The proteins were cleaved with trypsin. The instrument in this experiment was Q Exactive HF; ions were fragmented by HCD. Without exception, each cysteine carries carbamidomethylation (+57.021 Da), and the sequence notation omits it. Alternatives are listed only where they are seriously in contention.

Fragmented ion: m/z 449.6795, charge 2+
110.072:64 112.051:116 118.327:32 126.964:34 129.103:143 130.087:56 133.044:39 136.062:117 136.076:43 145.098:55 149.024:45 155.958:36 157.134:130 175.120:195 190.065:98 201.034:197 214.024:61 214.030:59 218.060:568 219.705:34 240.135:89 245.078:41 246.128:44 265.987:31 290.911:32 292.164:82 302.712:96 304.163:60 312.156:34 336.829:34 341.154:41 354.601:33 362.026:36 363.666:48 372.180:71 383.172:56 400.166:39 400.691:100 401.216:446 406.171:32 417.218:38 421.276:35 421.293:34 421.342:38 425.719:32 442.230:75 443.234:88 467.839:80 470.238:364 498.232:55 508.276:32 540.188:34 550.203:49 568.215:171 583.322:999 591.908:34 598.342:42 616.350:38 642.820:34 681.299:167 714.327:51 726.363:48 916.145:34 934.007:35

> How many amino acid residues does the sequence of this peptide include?
7 residues in total.

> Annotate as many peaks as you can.
imm(C(cam)) = 133.044; y1 = 175.120; a2 = 190.065; b2 = 218.060; y5-H3PO4++ = 292.164; y2 = 304.163; y5++ = 341.154; y6-H3PO4++ = 372.180; b4-H3PO4 = 400.166; precursor-H3PO4++ = 400.691; y3 = 401.216; y4-H3PO4 = 470.238; y4-H2O = 550.203; y4 = 568.215; y5-H3PO4 = 583.322; y5 = 681.299

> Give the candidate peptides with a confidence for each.
GCLS(ph)PER (confidence 99%)

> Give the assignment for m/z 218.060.
The peak at m/z 218.060 is b2: the first 2 residues (GC), charge 1+.